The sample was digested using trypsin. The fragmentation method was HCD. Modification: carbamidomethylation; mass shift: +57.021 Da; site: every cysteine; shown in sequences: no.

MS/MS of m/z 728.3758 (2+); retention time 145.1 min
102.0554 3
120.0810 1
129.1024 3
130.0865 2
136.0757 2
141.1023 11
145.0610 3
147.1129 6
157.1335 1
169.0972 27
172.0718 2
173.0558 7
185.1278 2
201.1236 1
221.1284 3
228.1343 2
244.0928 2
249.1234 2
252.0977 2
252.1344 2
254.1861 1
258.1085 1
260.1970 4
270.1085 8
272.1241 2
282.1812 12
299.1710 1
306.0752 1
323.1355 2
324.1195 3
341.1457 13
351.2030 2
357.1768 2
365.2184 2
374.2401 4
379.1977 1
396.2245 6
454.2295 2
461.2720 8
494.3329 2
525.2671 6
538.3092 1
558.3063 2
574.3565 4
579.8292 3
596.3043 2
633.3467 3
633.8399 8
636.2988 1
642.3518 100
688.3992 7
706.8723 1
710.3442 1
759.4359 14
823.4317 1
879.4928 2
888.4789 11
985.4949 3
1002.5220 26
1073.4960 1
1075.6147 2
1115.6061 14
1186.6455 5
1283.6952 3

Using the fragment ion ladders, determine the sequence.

The precursor's neutral mass is 1454.737 Da, given m/z 728.3758 and charge 2+.

y series from the C-terminal end, starting value H2O + H+ (19.018):
y1 147.1129: +128.0951 = K
y2 260.1970: +113.0841 = L/I
y3 374.2401: +114.0431 = N
y4 461.2720: +87.0319 = S
y5 574.3565: +113.0845 = L/I
y6 688.3992: +114.0427 = N
y7 759.4359: +71.0367 = A
y8 888.4789: +129.0430 = E
y9 1002.5220: +114.0431 = N
y10 1115.6061: +113.0841 = L/I
y11 1186.6455: +71.0394 = A
y12 1283.6952: +97.0497 = P
From the last y ion to the whole peptide (MH+): 172.05 = perhaps D + G (order unknown)

b ladder from the N-terminus, baseline proton = 1.007:
b 173.0558: +172.0485 = perhaps D + G (order unknown)
b 270.1085: +97.0527 = P
b 341.1457: +71.0372 = A
b 454.2295: +113.0838 = L/I

The steps fix <gap 172.0485>PALNEANLSNLK, where a mass stands for residues that they leave open. Mass does not tell L from I, so L stands for either.

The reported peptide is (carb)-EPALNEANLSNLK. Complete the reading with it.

172.0485 = (carb)-E (calculated 172.048)
Its calculated mass is 1454.737 Da, and the precursor gives 1454.737.

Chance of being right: 0.99
Ions assigned: 147.1129 -> y1; 260.1970 -> y2; 374.2401 -> y3; 461.2720 -> y4; 574.3565 -> y5; 688.3992 -> y6; 759.4359 -> y7; 888.4789 -> y8; 1002.5220 -> y9; 1115.6061 -> y10; 558.3063 -> y10 2+; 1186.6455 -> y11; 1283.6952 -> y12; 642.3518 -> y12 2+; 173.0558 -> b1; 270.1085 -> b2; 341.1457 -> b3; 454.2295 -> b4; 129.1024 -> y1-H2O; 130.0865 -> y1-NH3; 985.4949 -> y9-NH3; 633.3467 -> y12-H2O 2+; 633.8399 -> y12-NH3 2+; 252.0977 -> b2-H2O; 323.1355 -> b3-H2O; 145.0610 -> a1; 141.1023 -> internal PA-CO; 157.1335 -> internal AL-CO; 169.0972 -> internal PA; 185.1278 -> internal AL; 201.1236 -> internal LS; 228.1343 -> internal LN; 244.0928 -> internal NE; 282.1812 -> internal PAL; 299.1710 -> internal ALN; 357.1768 -> internal LNE; 396.2245 -> internal PALN; 525.2671 -> internal PALNE; 596.3043 -> internal PALNEA; 102.0554 -> Imm-E